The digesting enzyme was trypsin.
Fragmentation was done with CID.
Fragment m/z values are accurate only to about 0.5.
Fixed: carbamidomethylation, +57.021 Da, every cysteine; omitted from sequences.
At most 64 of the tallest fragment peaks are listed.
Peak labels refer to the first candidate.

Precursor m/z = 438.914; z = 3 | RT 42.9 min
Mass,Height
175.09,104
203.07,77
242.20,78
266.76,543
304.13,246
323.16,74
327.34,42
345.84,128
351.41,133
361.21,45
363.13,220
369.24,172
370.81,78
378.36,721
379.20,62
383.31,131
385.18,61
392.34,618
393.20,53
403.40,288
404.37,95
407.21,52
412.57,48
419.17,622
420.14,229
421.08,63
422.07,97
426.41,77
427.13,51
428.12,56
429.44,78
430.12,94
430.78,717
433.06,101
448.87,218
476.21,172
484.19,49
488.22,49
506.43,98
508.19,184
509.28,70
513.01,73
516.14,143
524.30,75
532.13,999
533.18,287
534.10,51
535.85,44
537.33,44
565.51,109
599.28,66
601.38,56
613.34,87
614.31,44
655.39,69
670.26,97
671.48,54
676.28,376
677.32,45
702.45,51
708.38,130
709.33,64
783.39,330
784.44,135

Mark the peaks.
- 175.09: y1
- 304.13: y2
- 419.17: y3
- 532.13: y4
- 266.76: y4^2+
- 323.16: y5^2+
- 702.45: y6
- 537.33: y9^2+
- 601.38: y10^2+
- 242.20: b2
- 484.19: b4
- 613.34: b5
- 670.26: b6
- 783.39: b7
- 392.34: b7^2+
- 448.87: b8^2+
- 506.43: b9^2+
- 383.31: b7-H2O^2+
- 433.06: precursor-H2O^3+
- 420.14: y3 M+1
- 533.18: y4 M+1
- 614.31: b5 M+1
- 784.44: b7 M+1

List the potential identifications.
{"LKELEGIIDER": "very high"}

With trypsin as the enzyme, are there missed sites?
Yes: after K2 (1 in all).

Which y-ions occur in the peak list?
y1, y2, y3, y4, y5, y6, y9 and y10.